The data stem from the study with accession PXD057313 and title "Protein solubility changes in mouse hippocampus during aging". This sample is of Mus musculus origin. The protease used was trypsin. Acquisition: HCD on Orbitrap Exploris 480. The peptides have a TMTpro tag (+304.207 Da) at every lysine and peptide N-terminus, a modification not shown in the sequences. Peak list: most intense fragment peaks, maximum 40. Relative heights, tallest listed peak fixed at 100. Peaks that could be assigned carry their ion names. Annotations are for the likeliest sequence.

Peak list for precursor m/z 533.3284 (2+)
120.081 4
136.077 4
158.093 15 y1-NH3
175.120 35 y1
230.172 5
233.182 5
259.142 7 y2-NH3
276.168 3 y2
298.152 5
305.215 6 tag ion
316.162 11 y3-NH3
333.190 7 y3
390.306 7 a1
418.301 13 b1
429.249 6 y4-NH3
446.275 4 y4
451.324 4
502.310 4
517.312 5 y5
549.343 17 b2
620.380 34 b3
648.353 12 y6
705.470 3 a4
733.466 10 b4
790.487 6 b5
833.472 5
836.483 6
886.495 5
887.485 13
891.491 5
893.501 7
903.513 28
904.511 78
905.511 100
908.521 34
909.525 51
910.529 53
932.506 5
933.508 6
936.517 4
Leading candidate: IMAIGTR, 0.99
Molecular formula: C40[13C]7H85N11[15N]2O12S
Precursor mass error: +8.0 ppm
Backbone bonds with an ion: 6 of 6
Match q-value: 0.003
Measured neutral mass: 1064.642 Da